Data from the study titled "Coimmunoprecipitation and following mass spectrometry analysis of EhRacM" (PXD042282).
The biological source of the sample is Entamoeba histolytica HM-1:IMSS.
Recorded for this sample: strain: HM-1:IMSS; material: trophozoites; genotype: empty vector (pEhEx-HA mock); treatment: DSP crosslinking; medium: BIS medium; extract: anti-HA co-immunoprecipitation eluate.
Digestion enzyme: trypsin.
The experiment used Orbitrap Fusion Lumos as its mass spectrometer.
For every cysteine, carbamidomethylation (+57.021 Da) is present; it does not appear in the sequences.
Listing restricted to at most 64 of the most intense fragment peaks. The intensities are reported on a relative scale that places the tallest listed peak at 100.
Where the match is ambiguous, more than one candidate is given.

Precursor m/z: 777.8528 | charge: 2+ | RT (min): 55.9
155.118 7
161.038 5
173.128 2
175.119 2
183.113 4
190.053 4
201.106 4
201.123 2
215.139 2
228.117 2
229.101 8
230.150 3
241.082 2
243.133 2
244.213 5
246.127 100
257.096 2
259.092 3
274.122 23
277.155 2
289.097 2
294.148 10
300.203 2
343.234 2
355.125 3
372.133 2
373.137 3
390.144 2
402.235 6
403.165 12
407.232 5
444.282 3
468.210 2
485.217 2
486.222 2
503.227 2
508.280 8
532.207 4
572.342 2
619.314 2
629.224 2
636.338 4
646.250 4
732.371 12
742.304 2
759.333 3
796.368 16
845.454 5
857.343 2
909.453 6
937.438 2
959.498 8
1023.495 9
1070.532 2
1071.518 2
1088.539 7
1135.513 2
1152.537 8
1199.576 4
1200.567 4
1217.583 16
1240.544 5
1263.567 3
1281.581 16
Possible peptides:
1. CIEENICQTLM[Oxidation]K, probability 99%
Chemical formula: C62H107N17O23S3; Bonds covered: 9 of 11; Organism: Entamoeba histolytica; Measured neutral mass: 1553.691 Da; Order taken from the database: C1-I2, M11-K12
Labelled peaks:
155.118 7 ?
161.038 5 ?
173.128 2 ?
175.119 2 ?
183.113 4 ?
190.053 4 ?
201.106 4 ?
201.123 2 ?
215.139 2 TL internal
228.117 2 ?
229.101 8 ?
230.150 3 y2-64
241.082 2 EE-18 internal
243.133 2 IE internal
244.213 5 ?
246.127 100 a2
257.096 2 ?
259.092 3 EE internal
274.122 23 b2
277.155 2 ?
289.097 2 CQ internal
294.148 10 y2
300.203 2 ?
343.234 2 y3-64
355.125 3 EEN-18 internal
372.133 2 CQT-18 internal
373.137 3 EEN internal
390.144 2 CQT internal
402.235 6 ?
403.165 12 b3
407.232 5 y3
444.282 3 y4-64
468.210 2 ?
485.217 2 ?
486.222 2 IEEN internal
503.227 2 ICQT internal
508.280 8 y4
532.207 4 b4
572.342 2 y5-64
619.314 2 y5-17
629.224 2 b5-17
636.338 4 y5
646.250 4 b5
732.371 12 y6-64
742.304 2 b6-17
759.333 3 b6
796.368 16 y6
845.454 5 y7-64
857.343 2 ?
909.453 6 y7
937.438 2 ?
959.498 8 y8-64
1023.495 9 y8
1070.532 2 ?
1071.518 2 ?
1088.539 7 y9-64
1135.513 2 y9-17
1152.537 8 y9
1199.576 4 ?
1200.567 4 ?
1217.583 16 y10-64
1240.544 5 ?
1263.567 3 y10-18
1281.581 16 y10